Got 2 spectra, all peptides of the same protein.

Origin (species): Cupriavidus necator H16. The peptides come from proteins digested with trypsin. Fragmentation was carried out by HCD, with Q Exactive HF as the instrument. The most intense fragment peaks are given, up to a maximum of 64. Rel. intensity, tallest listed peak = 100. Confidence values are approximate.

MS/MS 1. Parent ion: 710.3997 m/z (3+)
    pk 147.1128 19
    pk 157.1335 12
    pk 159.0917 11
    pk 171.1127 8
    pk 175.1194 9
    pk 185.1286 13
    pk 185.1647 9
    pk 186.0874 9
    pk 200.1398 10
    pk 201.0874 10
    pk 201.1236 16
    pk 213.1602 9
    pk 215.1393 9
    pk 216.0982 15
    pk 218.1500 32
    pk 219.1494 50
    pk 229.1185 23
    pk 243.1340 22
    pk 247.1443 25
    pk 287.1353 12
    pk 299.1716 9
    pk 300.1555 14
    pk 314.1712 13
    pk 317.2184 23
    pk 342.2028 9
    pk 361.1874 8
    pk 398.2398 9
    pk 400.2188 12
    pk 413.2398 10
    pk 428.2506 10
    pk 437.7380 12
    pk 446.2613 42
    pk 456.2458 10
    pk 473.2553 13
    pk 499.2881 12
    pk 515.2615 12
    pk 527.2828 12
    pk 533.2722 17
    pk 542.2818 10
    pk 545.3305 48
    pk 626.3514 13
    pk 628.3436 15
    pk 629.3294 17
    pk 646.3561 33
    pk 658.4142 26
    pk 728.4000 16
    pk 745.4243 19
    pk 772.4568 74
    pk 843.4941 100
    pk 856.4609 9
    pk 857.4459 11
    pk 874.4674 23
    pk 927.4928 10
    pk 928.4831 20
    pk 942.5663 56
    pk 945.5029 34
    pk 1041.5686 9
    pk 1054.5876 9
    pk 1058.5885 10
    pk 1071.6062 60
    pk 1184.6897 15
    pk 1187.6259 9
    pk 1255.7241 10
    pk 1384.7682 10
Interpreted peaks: y1 (147.1128), y2 (218.1500), y3 (317.2184), y4 (446.2613), y5 (545.3305), y6 (658.4142), y7 (772.4568), y8 (843.4941), y9 (942.5663), y10 (1071.6062), y11 (1184.6897), y12 (1255.7241), y13 (1384.7682), b2 (247.1443), b3 (361.1874), b5 (533.2722), b6 (646.3561), b7 (745.4243), b8 (874.4674), b9 (945.5029), b10 (1058.5885), b11 (1187.6259), y2-H2O (200.1398), y2-NH3 (201.1236), y4-H2O (428.2506), y10-NH3 (1054.5876), b5-H2O (515.2615), b6-H2O (628.3436), b6-NH3 (629.3294), b7-NH3 (728.4000), b8-H2O (856.4609), b8-NH3 (857.4459), b9-H2O (927.4928), b9-NH3 (928.4831), b10-NH3 (1041.5686), a2 (219.1494), internal AL-CO (157.1335), internal VA (171.1127), internal AL (185.1286), internal LV-CO (185.1647), internal AN (186.0874), internal EA (201.0874), internal LV (213.1602), internal LE-CO (215.1393), internal NT (216.0982), internal VE (229.1185), internal LE (243.1340), internal NTA (287.1353), internal ANL (299.1716), internal VEA (300.1555), internal EAL (314.1712), internal LVE (342.2028), internal VANL (398.2398), internal NTAL (400.2188), internal ALVE (413.2398), internal NLVE (456.2458)
Interpretation: VFNTALVEALEVANLVEVAK [very strong]

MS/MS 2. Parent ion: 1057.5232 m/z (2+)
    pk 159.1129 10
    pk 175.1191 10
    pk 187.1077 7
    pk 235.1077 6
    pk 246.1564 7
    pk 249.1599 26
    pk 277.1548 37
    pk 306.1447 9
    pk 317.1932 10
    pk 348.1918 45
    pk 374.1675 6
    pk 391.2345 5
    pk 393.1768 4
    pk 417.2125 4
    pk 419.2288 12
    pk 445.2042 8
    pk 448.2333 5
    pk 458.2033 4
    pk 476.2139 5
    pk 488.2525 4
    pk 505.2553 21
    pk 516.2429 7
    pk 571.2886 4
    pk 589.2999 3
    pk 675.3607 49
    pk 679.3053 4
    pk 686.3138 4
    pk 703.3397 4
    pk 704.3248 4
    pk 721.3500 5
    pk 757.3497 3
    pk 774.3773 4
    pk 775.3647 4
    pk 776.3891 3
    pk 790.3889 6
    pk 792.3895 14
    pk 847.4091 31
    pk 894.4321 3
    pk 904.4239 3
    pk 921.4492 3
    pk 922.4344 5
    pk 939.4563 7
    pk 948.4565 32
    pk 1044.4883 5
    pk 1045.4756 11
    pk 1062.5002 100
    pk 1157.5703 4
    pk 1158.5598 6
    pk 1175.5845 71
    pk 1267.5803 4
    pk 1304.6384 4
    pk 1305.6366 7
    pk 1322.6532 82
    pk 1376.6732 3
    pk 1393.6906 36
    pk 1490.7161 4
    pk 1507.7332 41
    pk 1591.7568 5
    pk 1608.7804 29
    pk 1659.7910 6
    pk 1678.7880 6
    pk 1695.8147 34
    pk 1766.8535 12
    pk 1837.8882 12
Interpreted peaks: y1 (175.1191), y2 (246.1564), y3 (317.1932), y4 (448.2333), y5 (505.2553), y7 (675.3607), y8 (790.3889), y9 (847.4091), y10 (948.4565), y11 (1062.5002), y12 (1175.5845), y13 (1322.6532), y14 (1393.6906), y15 (1507.7332), y16 (1608.7804), y17 (1695.8147), y18 (1766.8535), y19 (1837.8882), b2 (277.1548), b3 (348.1918), b4 (419.2288), b7 (721.3500), b8 (792.3895), b9 (939.4563), y11-H2O (1044.4883), y11-NH3 (1045.4756), y12-H2O (1157.5703), y12-NH3 (1158.5598), y13-H2O (1304.6384), y13-NH3 (1305.6366), y14-NH3 (1376.6732), y15-NH3 (1490.7161), y17-NH3 (1678.7880), b5-H2O (488.2525), b6-H2O (589.2999), b7-H2O (703.3397), b7-NH3 (704.3248), b8-H2O (774.3773), b8-NH3 (775.3647), b9-H2O (921.4492), b9-NH3 (922.4344), a2 (249.1599), a4 (391.2345), internal YA (235.1077), internal YAA (306.1447), internal ASTN (374.1675), internal YAAS (393.1768)
Interpretation: IYAASTNAFINTGDGLGMAAR [very strong]

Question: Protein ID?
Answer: Succinate dehydrogenase flavoprotein subunit (sdhA, Q0K8F9).

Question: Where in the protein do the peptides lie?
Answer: IYAASTNAFINTGDGLGMAAR (213-233), VFNTALVEALEVANLVEVAK (509-528).

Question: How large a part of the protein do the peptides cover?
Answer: 41 of 592 residues covered (7%).